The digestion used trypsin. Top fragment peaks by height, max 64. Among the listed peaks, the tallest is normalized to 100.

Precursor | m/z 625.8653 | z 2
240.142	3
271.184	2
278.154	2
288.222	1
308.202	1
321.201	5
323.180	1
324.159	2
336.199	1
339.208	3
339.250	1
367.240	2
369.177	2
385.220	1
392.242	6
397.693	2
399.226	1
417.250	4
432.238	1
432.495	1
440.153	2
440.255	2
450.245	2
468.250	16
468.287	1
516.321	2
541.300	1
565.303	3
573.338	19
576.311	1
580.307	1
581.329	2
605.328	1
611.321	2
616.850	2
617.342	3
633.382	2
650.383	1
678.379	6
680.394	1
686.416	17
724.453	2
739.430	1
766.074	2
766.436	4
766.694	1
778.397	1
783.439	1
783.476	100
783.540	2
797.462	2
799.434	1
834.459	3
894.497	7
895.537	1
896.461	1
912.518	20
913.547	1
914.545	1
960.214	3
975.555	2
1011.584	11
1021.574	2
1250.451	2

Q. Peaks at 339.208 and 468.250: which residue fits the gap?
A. The spacing of 129.042 matches glutamate (E), whose residue mass is 129.043.

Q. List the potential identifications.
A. [Gln->pyro-Glu]-QKVEPLGVELR - 0.99

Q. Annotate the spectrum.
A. y(3) 417.250 | y(4) 516.321 | y(5) 573.338 | y(6) 686.416 | y(7) 783.476 | y(7)(2+) 392.242 | y(8) 912.518 | y(9) 1011.584 | b(3) 339.208 | b(4) 468.250 | b(5) 565.303 | b(6) 678.379 | b(8) 834.459 | y(7)-NH3 766.436 | y(8)-H2O 894.497 | a(4) 440.255 | precursor-H2O(2+) 616.850 | precursor-NH3(2+) 617.342 | internal LGVE 399.226

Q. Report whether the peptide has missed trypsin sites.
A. Yes; the enzyme missed 1, after K2.

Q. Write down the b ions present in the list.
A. b3, b4, b5, b6 and b8.

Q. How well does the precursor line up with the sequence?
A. Against the calculated m/z of 625.8588, the error is +10.4 ppm.